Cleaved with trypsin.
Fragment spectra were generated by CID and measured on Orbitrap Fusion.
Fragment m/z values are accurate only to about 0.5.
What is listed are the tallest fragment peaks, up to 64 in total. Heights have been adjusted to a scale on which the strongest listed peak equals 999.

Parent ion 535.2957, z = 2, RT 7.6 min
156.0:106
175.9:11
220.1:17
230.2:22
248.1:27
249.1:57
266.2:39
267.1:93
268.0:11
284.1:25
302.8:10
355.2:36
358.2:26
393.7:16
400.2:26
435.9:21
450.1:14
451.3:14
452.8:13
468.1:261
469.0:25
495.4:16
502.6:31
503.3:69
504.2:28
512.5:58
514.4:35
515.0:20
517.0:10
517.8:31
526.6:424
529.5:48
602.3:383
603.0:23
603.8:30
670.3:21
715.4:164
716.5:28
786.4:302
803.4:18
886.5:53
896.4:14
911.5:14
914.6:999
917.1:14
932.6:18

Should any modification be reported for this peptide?
Yes, the peptide carries a TMT 6/10/11-plex tag on the N-terminus.

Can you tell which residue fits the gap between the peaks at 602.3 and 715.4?
Here the gap is 113.1, a match for leucine or isoleucine (L/I) with its residue mass of 113.1.

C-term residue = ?
H, that is, histidine.

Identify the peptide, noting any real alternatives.
[+229.1629]-GISDLAQH
Confidence: high, 99%

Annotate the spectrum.
156.0	y_1
266.2	y_2-H2O
267.1	y_2-NH3
284.1	y_2
355.2	y_3
400.2	b_2
468.1	y_4
469.0	y_4 13C
526.6	prec-H2O++
602.3	b_4
670.3	y_6
715.4	b_5
716.5	b_5 13C
786.4	b_6
886.5	a_7
896.4	b_7-H2O
914.6	b_7

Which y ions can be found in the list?
y1, y2, y3, y4 and y6.

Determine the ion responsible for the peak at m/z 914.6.
The ion observed at m/z 914.6 is b_7. It represents the first 7 residues (GISDLAQ), charge 1+.